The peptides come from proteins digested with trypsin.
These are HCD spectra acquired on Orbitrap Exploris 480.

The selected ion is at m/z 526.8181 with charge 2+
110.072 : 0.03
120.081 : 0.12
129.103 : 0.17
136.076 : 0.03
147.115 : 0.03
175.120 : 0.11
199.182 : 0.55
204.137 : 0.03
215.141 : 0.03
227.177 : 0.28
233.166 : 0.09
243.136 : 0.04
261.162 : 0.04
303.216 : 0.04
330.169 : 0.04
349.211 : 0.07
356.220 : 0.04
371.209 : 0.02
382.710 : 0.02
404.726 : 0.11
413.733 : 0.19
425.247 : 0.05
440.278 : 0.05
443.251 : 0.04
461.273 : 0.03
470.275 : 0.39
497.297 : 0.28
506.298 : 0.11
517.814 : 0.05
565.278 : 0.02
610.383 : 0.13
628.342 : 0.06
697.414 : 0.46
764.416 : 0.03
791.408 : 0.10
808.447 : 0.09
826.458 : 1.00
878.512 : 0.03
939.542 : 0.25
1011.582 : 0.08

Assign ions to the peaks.
- 175.120: y1
- 303.216: y2
- 440.278: y3
- 497.297: y4
- 610.383: y5
- 697.414: y6
- 349.211: y6++
- 826.458: y7
- 413.733: y7++
- 939.542: y8
- 470.275: y8++
- 227.177: b2
- 356.220: b3
- 443.251: b4
- 878.512: b8
- 808.447: y7-H2O
- 404.726: y7-H2O++
- 461.273: y8-H2O++
- 425.247: b4-H2O
- 199.182: a2
- 517.814: precursor-H2O++
- 215.141: int. LE-CO
- 243.136: int. LE
- 330.169: int. LES
- 110.072: H immonium

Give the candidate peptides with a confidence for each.
ILESLGHKR
Estimated probability: 99%

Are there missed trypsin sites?
1, on the C-terminal side of K8.

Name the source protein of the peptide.
[FeFe] hydrogenase H-cluster radical SAM maturase HydG (C3Y92_05405, A0A4P6HZ97, Solidesulfovibrio carbinolicus), residues 128 to 136.

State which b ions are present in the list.
b2, b3, b4 and b8.